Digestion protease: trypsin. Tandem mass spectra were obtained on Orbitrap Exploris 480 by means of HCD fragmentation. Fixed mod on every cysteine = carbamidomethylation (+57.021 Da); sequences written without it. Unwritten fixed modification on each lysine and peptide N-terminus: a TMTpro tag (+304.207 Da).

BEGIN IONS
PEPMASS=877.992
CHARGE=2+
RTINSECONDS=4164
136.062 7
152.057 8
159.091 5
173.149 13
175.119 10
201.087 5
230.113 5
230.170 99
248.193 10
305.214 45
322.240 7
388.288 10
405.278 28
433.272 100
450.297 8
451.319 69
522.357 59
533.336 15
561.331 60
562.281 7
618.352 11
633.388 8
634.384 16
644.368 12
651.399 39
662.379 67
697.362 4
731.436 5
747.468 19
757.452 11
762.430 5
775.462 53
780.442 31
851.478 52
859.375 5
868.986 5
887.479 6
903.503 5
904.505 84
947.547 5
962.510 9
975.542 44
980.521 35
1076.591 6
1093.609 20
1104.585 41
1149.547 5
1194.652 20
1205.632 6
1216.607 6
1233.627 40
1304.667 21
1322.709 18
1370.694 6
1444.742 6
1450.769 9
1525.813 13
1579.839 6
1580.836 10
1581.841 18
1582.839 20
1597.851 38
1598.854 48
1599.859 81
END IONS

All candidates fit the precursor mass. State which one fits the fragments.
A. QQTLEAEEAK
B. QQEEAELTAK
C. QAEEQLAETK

QQTLEAEEAK, listed as A.

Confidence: 99%
Fragment annotation: 433.272 b(1) | 904.505 b(5) | 451.319 y(1) | 662.379 b(3) | 561.331 b(2) | 522.357 y(2) | 775.462 b(4) | 851.478 y(5) | 305.214 cleaved tag | 975.542 b(6) | 1104.585 b(7) | 1233.627 b(8) | 651.399 y(3) | 980.521 y(6) | 780.442 y(4) | 405.278 a(1) | 1304.667 b(9) | 1093.609 y(7) | 1194.652 y(8) | 747.468 a(4) | 1322.709 y(9) | 634.384 a(3) | 533.336 a(2) | 644.368 b(3)-H2O | 757.452 b(4)-H2O | 962.510 y(6)-H2O | 633.388 y(3)-H2O | 1205.632 a(8) | 1216.607 b(8)-NH3 | 887.479 b(5)-NH3 | 1076.591 a(7) | 868.986 precursor-H2O(2+) | 947.547 a(6) | 201.087 EA internal | 762.430 y(4)-H2O | 230.113 QT internal